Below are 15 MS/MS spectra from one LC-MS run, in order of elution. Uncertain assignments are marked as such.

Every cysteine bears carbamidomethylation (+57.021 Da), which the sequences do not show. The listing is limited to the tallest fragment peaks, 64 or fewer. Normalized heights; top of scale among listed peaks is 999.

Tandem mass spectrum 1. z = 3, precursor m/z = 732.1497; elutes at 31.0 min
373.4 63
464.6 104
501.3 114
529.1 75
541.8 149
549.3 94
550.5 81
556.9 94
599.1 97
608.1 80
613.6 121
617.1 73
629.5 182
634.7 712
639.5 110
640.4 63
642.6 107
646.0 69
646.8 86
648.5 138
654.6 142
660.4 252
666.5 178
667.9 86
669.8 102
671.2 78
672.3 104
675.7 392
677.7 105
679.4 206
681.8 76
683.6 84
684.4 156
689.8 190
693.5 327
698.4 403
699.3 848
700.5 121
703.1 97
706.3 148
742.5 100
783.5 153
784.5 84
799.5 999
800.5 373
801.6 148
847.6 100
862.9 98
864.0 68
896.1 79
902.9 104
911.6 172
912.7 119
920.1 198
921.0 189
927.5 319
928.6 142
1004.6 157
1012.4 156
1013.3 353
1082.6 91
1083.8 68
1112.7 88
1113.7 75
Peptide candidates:
1) AVGKNKRLSKGKKGIKKRVV, probability 99%
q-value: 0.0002
Peak identities: y3 (373.4) | y4 (501.3) | y5 (629.5) | y6 (742.5) | y7 (799.5) | y8 (927.5) | y10 (1112.7) | y10^2 (556.9) | y15^2 (862.9) | y16^2 (920.1) | y18^3 (675.7) | b10 (1082.6) | b10^2 (541.8) | b12^2 (634.7) | b13^2 (698.4) | b15^2 (783.5) | b16^2 (847.6) | b19^3 (693.5) | y7 13C (800.5) | y8 13C (928.6) | b10 13C (1083.8) | y10 13C (1113.7)

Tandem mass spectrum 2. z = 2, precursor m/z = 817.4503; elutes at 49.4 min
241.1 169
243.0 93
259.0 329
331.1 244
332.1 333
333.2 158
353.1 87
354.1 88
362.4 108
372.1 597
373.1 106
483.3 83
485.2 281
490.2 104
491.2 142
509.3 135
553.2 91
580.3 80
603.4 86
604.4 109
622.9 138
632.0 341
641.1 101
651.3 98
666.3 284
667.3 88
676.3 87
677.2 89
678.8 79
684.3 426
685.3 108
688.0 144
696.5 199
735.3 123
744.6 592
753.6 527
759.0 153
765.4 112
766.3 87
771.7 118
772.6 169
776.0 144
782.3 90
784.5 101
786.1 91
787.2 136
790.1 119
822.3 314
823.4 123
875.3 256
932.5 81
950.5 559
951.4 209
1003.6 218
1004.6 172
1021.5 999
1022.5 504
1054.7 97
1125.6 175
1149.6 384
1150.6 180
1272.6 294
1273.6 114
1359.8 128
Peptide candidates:
1) (+42.01)-AEELKAKGNAAFSKK, probability 99%
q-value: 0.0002
Peak identities: y4 (509.3) | y5 (580.3) | y6 (651.3) | y7 (765.4) | y8 (822.3) | y9 (950.5) | y10 (1021.5) | y11 (1149.6) | y12^2 (632.0) | y13^2 (696.5) | b2 (243.0) | b3 (372.1) | b4 (485.2) | b6 (684.3) | b11 (1125.6) | b12 (1272.6) | b14^2 (744.6) | y4-H2O (491.2) | y9-H2O (932.5) | b3-H2O (354.1) | b6-H2O (666.3) | b3 13C (373.1) | b6 13C (685.3) | y8 13C (823.4) | y9 13C (951.4) | y10 13C (1022.5) | y11 13C (1150.6) | b12 13C (1273.6)

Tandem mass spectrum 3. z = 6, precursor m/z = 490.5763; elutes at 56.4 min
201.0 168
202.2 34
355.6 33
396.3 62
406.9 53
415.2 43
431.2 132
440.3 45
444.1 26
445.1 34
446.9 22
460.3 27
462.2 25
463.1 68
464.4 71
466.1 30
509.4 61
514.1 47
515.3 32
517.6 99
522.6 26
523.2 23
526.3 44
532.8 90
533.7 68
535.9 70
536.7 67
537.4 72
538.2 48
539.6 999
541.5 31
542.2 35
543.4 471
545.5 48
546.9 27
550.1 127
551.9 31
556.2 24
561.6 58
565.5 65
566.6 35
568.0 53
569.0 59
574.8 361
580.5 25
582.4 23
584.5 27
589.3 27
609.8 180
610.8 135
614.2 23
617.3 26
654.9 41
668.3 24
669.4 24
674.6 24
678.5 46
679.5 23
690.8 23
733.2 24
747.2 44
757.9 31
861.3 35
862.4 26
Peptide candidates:
1) DIEKEKYALKPMNCPGHCVMFKSR, probability 99%
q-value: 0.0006
Peak identities: y4 (537.4) | y5 (668.3) | y8^2 (532.8) | a2 (201.0) | y14^3 or b14^3 (574.8) | b10^2 or y10^2 (609.8)

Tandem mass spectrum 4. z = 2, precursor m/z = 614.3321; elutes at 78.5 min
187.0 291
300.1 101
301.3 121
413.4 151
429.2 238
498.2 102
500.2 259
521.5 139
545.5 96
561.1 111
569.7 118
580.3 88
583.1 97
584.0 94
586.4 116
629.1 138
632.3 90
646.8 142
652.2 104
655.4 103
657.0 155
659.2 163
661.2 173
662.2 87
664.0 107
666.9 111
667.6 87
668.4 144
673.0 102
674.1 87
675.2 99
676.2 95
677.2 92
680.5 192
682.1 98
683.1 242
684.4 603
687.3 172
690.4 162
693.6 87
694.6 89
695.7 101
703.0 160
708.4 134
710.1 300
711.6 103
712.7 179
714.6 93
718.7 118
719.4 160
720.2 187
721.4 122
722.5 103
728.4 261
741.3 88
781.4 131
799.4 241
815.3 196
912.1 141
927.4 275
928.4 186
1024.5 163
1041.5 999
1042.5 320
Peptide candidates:
1) DAILSEVAKNPA, probability 99%
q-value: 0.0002
Peak identities: y4 (429.2) | y8 (815.3) | y9 (928.4) | y10 (1041.5) | b3 (300.1) | b8 (799.4) | b9 (927.4) | b8-H2O (781.4) | b2 or y2 (187.0) | b5 or y5 (500.2) | y10^2 or b10^2 (521.5) | y7 or b7 (728.4) | b10-NH3 or y10-NH3 (1024.5) | y10 13C (1042.5)

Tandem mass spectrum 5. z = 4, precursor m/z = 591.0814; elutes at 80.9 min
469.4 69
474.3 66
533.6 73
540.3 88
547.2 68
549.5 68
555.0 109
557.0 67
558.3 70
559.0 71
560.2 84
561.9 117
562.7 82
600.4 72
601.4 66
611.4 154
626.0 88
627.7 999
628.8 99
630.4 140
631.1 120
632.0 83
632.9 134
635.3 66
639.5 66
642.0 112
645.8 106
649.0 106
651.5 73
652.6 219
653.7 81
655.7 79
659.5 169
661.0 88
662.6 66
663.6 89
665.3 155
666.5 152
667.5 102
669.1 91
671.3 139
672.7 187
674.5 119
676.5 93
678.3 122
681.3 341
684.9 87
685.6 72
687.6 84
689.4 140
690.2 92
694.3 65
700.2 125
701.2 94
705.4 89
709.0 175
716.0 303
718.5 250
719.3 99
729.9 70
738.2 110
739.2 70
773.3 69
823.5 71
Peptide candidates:
1) DTLEKSKDISSKTWAAGLKVAL, probability 90%
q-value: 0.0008
Peak identities: y6 (600.4) | y20^3 (716.0)

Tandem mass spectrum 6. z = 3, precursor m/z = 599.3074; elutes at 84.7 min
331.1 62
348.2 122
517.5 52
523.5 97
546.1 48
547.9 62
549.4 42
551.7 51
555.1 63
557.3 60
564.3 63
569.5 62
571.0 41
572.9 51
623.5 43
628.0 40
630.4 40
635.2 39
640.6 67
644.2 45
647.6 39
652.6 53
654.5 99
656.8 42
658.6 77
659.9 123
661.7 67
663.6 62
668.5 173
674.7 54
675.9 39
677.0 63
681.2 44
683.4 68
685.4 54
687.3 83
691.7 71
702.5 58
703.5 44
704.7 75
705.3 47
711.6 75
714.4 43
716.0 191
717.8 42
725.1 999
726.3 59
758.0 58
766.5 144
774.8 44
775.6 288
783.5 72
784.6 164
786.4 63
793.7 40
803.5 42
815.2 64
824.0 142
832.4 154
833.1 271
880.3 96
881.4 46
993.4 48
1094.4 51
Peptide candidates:
1) DDGAKTYELTKIITNN, probability 99%
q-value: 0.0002
Peak identities: y3 (348.2) | y6 (702.5) | y7 (803.5) | y9^2 (523.5) | y14^2 (783.5) | b8 (880.3) | b9 (993.4) | b10 (1094.4) | b10^2 (547.9) | b12^2 (668.5) | b13^2 (725.1) | b14^2 (775.6) | b13-H2O^2 (716.0) | b14-H2O^2 (766.5) | b8 13C (881.4)

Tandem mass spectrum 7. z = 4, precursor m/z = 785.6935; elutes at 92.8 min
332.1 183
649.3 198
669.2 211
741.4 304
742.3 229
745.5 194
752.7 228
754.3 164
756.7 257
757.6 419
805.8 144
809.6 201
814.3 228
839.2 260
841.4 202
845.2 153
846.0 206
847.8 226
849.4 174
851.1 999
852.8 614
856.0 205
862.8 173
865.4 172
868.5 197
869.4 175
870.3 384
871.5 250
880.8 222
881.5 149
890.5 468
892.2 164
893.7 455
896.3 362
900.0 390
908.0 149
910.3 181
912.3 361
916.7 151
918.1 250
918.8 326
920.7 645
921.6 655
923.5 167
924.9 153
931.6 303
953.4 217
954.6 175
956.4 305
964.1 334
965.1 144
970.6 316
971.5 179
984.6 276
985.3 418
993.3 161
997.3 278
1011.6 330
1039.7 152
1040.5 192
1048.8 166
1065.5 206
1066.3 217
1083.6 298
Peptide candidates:
1) DSFLKPENLQKTLITNTILTKRPINANG, probability 99%
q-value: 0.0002
Peak identities: y7 (741.4) | y9 (970.6) | y10 (1083.6) | y16^2 (870.3) | y17^2 (920.7) | y19^2 (1048.8) | b8 (931.6) | b22^3 (852.8) | b3-H2O (332.1) | y18^2 or b26^3 (984.6) | y9 13C (971.5)

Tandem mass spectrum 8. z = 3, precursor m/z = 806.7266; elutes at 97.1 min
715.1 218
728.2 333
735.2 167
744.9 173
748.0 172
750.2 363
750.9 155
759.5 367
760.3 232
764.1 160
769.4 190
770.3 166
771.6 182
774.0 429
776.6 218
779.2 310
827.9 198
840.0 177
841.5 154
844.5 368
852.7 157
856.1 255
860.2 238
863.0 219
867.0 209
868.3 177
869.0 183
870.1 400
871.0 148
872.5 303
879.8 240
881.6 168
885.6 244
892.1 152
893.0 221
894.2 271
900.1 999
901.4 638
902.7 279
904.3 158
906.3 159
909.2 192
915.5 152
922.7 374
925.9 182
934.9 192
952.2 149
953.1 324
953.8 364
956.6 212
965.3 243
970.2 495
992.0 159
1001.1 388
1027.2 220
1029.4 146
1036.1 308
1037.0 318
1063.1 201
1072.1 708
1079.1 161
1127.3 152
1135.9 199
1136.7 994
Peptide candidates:
1) DLATLPGTAKEVSAYGPEGAAAAEE, probability 90%
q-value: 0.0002
Peak identities: y9 (844.5) | y10 (901.4) | y20^2 (953.1) | b8 (769.4) | b15^2 (759.5) | b22^2 (1036.1)

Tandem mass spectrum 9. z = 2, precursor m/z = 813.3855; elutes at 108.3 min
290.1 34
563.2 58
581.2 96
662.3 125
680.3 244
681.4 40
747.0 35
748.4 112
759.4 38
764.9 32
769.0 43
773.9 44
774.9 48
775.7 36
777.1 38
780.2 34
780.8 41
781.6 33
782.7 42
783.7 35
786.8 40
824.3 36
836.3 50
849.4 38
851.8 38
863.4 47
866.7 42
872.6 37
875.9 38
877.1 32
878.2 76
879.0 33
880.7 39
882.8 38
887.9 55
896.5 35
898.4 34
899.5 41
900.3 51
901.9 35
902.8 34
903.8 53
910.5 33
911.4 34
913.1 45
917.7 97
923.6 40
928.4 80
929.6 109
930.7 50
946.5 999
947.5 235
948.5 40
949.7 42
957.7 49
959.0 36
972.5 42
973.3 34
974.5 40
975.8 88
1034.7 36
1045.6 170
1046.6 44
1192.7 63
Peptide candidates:
1) DSCAFVPTPFTIRD, probability 99%
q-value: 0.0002
Peak identities: y2 (290.1) | y6 (748.4) | y7 (849.4) | y8 (946.5) | y9 (1045.6) | y10 (1192.7) | b5 (581.2) | b6 (680.3) | y8-NH3 (929.6) | b5-H2O (563.2) | b6-H2O (662.3) | b7-H2O (759.4) | b6 13C (681.4) | y8-NH3 13C (930.7) | y8 13C (947.5) | y9 13C (1046.6)

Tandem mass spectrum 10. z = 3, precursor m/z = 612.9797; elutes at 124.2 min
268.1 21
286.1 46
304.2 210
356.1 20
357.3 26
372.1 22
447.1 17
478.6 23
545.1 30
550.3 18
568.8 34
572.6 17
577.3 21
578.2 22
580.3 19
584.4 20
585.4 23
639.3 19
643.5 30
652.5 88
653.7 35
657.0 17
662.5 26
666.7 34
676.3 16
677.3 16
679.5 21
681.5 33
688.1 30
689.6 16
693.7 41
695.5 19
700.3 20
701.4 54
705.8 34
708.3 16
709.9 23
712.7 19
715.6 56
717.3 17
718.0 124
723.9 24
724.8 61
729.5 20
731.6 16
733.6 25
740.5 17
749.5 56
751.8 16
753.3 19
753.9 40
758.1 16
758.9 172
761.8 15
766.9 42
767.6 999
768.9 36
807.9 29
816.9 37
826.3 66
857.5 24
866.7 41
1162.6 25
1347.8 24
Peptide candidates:
1) DANAPLMIYVSKMVPTS, probability 99%
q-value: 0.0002
Peak identities: y3 (304.2) | y6 (662.5) | y7 (749.5) | y13^2 (733.6) | y14^2 (768.9) | b4 (372.1) | b10^2 (545.1) | b12^2 (652.5) | b13^2 (718.0) | b14^2 (767.6) | b16^2 (866.7) | y3-H2O (286.1) | b14-NH3^2 or b14-H2O^2 (758.9)

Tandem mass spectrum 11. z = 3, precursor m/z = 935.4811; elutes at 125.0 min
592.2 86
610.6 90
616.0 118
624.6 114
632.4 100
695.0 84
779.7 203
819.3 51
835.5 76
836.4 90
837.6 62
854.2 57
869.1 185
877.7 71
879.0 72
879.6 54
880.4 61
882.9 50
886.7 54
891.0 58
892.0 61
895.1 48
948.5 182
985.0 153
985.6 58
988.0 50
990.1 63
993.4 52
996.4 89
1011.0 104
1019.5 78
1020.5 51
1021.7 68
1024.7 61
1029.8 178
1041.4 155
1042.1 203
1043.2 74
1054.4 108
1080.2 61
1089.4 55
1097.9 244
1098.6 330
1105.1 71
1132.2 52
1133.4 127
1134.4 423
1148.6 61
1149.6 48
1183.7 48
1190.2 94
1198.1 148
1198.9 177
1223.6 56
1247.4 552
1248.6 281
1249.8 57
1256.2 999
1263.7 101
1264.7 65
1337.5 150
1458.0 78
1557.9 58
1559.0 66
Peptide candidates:
1) DMLGRVFNGSGLPIDKGPNLLAEDYL, probability 99%
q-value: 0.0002
Peak identities: y7 (836.4) | y14 (1557.9) | y14^2 (779.7) | y19^2 (993.4) | b7 (819.3) | b11 (1134.4) | b12 (1247.4) | b12^2 (624.6) | b17^2 (879.6) | b20^2 (1041.4) | b21^2 (1098.6) | b22^2 (1133.4) | b23^2 (1198.1) | b25^2 (1337.5) | y5-H2O (592.2) | b12 13C (1248.6) | y14 13C (1559.0)

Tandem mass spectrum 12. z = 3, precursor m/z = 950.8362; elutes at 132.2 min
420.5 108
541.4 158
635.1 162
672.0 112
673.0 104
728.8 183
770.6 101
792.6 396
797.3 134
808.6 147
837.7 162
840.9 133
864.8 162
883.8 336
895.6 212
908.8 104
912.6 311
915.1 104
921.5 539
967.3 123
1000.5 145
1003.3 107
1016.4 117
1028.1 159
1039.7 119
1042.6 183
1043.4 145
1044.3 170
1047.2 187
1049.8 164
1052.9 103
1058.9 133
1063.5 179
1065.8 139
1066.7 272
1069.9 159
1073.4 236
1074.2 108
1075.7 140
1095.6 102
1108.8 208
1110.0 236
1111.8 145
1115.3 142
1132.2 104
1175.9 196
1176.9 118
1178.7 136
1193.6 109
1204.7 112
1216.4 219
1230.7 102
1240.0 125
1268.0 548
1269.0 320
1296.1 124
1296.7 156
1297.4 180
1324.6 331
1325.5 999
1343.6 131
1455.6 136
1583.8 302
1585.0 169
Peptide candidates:
1) DMSEPDRIVGELLQPGGIEALEKIGIA, probability 90%
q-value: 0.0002
Peak identities: y13 (1268.0) | y26^3 (912.6) | b12^2 (672.0) | b13 (1455.6) | b13^2 (728.8) | b14 (1583.8) | b14^2 (792.6) | b15^2 (840.9) | b22^2 (1175.9) | b23^2 (1240.0) | b24^2 (1296.1) | b25^2 (1324.6) | b25^3 (883.8) | b26^3 (921.5) | y11-H2O (1095.6) | b12-NH3 (1325.5) | b23-H2O^2 (1230.7) | y13 13C (1269.0) | b14 13C (1585.0)

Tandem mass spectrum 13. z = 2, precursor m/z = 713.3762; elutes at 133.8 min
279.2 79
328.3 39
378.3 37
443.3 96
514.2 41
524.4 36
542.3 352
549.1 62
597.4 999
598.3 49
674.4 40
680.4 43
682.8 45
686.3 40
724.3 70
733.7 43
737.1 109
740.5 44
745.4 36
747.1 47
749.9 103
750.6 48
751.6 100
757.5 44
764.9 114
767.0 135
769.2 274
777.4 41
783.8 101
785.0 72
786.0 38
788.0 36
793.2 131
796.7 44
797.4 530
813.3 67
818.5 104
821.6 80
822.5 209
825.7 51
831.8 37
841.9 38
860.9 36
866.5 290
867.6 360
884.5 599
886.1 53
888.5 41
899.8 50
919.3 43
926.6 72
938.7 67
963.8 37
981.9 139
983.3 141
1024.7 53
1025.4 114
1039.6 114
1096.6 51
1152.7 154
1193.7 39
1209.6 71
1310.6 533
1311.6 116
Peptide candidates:
1) DVPMVPTWIIGTP, probability 95%
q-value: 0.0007
Peak identities: y6 (686.3) | y8 (884.5) | y9 (983.3) | b4 (443.3) | b5 (542.3) | b7 (740.5) | b8 (926.6) | b9 (1039.6) | b10 (1152.7) | b11 (1209.6) | y8-H2O (866.5) | y10-H2O (1096.6) | y11-H2O (1193.7) | b5-H2O (524.4) | a5 (514.2) | y12 or b12 (1310.6)

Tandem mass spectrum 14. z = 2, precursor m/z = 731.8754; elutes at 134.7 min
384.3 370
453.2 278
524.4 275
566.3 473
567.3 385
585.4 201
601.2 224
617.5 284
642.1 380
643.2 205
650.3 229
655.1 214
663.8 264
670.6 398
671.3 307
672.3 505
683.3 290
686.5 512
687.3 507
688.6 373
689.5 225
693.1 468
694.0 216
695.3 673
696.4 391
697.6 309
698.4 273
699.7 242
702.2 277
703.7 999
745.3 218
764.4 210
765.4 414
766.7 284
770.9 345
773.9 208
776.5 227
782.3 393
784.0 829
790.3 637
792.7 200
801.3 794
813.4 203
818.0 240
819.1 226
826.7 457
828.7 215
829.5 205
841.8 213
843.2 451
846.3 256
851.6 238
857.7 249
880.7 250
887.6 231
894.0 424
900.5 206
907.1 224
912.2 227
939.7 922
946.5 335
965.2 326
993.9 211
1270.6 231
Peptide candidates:
1) DILQDLGAISMISS, probability 90%
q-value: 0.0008
Peak identities: y5 (524.4) | y8 (765.4) | b5 (585.4) | b8 (826.7) | b9 (939.7) | b12 (1270.6) | b4-NH3 (453.2)

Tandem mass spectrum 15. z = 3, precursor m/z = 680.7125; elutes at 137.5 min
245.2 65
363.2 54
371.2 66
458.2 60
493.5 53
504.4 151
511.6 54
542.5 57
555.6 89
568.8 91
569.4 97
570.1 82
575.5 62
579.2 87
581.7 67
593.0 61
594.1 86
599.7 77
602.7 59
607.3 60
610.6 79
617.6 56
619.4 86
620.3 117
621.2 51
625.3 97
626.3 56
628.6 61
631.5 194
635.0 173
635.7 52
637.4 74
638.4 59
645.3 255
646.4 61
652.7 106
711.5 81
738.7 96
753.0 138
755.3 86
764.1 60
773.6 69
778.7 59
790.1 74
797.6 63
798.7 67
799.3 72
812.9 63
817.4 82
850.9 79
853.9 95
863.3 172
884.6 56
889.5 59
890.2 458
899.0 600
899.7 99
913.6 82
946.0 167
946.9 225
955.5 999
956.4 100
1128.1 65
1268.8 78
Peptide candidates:
1) DGTTGVVVLAGALLEQAEALI, probability 45%
2) ELLKLQQDSSTKTPILPE, probability 15%
Different peptides fit this precursor.
Peak identities, taking the likeliest candidate: y2 (245.2) | y7 (773.6) | b10 (913.6) | b17^2 (798.7) | b18^2 (863.3) | b19^2 (899.0) | b20^2 (955.5) | y7-H2O (755.3) | b8-H2O (711.5) | b13-H2O^2 (568.8) | b14-H2O^2 (625.3) | b18-H2O^2 (853.9) | b19-H2O^2 (889.5) | b20-H2O^2 (946.0)

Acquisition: Species of origin: Schizosaccharomyces pombe OY26. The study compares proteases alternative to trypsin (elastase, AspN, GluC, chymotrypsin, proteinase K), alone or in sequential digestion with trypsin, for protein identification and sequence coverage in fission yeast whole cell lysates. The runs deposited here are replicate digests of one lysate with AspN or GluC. Recorded for this sample: strain: oy26; material: whole cell lysate; extract: in-gel digest with AspN. Digestion was done with Asp-N. Instrument: LTQ Orbitrap Elite; fragmentation: CID. Fragment m/z values are accurate only to about 0.5.